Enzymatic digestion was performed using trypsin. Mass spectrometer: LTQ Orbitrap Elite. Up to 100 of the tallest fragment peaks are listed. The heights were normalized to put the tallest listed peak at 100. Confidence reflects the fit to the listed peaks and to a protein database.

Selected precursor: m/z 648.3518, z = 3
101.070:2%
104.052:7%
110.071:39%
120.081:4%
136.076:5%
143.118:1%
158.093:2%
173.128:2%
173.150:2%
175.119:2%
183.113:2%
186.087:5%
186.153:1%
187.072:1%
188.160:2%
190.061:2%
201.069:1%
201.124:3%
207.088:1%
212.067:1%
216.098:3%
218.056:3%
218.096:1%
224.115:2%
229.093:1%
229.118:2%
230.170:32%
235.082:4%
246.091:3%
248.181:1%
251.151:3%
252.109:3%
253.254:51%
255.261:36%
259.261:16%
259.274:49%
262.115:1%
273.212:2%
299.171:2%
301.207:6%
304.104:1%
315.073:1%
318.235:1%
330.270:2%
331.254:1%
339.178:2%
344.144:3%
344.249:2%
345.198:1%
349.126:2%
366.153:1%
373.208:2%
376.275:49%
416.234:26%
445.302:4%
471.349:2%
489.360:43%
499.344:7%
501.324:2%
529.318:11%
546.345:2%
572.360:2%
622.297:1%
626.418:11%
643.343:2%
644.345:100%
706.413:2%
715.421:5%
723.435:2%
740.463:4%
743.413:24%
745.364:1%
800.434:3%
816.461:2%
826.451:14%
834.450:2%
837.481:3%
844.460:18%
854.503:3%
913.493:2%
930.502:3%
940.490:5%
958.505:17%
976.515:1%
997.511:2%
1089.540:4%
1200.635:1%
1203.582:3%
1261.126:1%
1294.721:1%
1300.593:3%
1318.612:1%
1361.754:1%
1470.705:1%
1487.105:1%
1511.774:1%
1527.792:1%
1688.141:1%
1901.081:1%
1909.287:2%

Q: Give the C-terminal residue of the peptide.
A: K, that is, lysine.

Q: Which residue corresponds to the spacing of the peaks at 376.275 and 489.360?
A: Subtraction gives 113.085, which matches the residue mass of leucine or isoleucine (L/I) (113.084).

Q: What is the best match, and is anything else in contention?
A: [+229.1629]-ADLDVTNMNNHLK[+229.1629], probability 0.99

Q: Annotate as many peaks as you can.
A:
* 376.275 = y1
* 489.360 = y2
* 626.418 = y3
* 740.463 = y4
* 854.503 = y5
* 1200.635 = y8
* 301.207 = b1
* 416.234 = b2
* 529.318 = b3
* 644.345 = b4
* 743.413 = b5
* 844.460 = b6
* 958.505 = b7
* 1089.540 = b8
* 1203.582 = b9
* 471.349 = y2-H2O
* 723.435 = y4-NH3
* 837.481 = y5-NH3
* 826.451 = b6-H2O
* 940.490 = b7-H2O
* 1300.593 = b10-NH3
* 273.212 = a1
* 501.324 = a3
* 715.421 = a5
* 816.461 = a6
* 930.502 = a7
* 173.128 = internal VT-CO
* 183.113 = internal VT-H2O
* 201.124 = internal VT
* 216.098 = internal TN
* 218.096 = internal NM-CO
* 224.115 = internal NH-CO
* 229.093 = internal NN
* 229.118 = internal DL
* 246.091 = internal NM
* 251.151 = internal HL
* 252.109 = internal NH
* 344.144 = internal DLD
* 366.153 = internal NNH
* 104.052 = M immonium
* 110.071 = H immonium
* 230.170 = whole tag

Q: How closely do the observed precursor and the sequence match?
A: Taking 648.3522 as the calculated m/z, the error equals -0.6 ppm.